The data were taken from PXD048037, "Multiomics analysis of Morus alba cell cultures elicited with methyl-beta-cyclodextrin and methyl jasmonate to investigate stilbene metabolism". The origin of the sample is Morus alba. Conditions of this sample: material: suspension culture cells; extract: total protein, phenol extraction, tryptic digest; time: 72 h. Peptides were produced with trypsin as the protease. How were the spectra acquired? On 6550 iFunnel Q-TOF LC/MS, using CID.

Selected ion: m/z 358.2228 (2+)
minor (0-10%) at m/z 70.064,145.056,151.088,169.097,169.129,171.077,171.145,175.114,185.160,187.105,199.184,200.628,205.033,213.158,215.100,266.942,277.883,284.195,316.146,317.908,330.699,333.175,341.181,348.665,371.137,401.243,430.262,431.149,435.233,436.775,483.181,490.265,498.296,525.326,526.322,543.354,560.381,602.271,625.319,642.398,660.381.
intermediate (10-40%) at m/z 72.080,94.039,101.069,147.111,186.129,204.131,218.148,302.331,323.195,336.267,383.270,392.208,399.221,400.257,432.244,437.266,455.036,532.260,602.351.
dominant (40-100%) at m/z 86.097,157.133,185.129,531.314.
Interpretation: LAVVDAK
Confidence: very high, 99%
Mods: none
Elemental formula: C32H58N8O10
Calculated monoisotopic mass: 714.4276 Da
Matched intensity: 52%
Bond coverage: 6 of 6
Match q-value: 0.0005
Identified fragments:
V immonium: 72.080
L/I immonium: 86.097
y1: 147.111
a2: 157.133
b2: 185.129
y2: 218.148
b3: 284.195
y3-NH3: 316.146
y3: 333.175
b4: 383.270
y4: 432.244
b5: 498.296
y5: 531.314
y6: 602.351